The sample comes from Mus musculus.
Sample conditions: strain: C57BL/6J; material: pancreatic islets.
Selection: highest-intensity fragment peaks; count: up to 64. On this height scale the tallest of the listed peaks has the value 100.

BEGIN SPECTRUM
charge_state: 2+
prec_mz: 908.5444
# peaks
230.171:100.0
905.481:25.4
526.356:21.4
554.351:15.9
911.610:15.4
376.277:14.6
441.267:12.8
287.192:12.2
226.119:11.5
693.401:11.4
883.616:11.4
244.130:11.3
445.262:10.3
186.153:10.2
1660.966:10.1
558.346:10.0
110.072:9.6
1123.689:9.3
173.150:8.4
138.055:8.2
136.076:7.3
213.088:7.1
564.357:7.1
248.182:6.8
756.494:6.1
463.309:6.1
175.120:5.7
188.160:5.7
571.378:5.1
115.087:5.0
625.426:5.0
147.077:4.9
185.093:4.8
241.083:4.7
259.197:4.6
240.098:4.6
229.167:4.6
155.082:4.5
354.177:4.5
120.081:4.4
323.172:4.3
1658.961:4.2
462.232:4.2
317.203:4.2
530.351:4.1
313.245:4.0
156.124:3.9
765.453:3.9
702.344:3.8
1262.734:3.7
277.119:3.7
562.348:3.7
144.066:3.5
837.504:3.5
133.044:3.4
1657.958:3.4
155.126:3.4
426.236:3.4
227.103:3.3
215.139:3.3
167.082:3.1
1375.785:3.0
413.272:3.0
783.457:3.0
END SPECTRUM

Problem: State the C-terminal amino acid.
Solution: K (lysine).

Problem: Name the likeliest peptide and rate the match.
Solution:
- (+229.16)-GPGIK(+229.16)PN(+0.98)Q(+0.98)TSK(+229.16) [0.99]

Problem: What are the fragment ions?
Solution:
  230.171 whole tag
  259.197 a1
  287.192 b1
  376.277 y1
  413.272 a3
  441.267 b3
  463.309 y2
  526.356 a4
  554.351 b4
  562.348 b7(2+)
  564.357 y3
  625.426 PGIK(+229.16) internal
  693.401 y4
  765.453 y10(2+)
  837.504 PGIK(+229.16)PN(+0.98) internal
  883.616 a5
  905.481 y6
  911.610 b5
  1123.689 b7
  1262.734 y7

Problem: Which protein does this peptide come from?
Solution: N-acetylglucosamine-6-sulfatase (Gns, Q8BFR4), residues 348 to 358.

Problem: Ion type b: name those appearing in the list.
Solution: b1, b3, b4, b5 and b7.